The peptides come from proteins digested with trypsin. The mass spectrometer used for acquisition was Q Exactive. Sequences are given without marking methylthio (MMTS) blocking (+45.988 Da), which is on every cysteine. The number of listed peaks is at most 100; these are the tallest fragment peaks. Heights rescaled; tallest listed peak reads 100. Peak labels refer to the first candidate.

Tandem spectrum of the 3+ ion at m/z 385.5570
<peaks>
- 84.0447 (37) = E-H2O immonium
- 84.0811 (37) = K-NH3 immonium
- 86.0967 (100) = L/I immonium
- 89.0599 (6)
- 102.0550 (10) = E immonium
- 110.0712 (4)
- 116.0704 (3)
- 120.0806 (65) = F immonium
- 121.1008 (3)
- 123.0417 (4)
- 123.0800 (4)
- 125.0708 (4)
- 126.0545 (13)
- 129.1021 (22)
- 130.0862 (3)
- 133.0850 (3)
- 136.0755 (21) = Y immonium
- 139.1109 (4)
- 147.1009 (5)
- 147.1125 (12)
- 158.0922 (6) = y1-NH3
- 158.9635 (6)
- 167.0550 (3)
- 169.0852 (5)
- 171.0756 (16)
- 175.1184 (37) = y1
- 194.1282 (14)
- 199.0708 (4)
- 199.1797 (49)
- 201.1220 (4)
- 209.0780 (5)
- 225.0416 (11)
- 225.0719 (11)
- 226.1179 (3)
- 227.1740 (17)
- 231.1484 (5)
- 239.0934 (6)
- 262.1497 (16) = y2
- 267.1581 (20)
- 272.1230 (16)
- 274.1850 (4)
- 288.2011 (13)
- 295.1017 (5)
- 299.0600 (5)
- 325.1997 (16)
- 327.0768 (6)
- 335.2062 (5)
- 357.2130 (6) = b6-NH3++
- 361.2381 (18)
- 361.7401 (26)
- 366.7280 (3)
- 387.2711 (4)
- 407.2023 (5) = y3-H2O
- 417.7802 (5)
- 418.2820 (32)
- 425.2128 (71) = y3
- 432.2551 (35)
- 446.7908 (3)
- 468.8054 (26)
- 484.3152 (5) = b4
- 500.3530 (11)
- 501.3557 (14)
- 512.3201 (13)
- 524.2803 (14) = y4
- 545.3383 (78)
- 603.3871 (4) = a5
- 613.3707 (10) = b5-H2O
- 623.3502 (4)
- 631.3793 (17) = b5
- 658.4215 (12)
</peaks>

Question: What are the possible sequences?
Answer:
1. KLIEFVYSR (very strong, 99%)

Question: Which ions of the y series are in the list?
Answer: y1, y2, y3 and y4.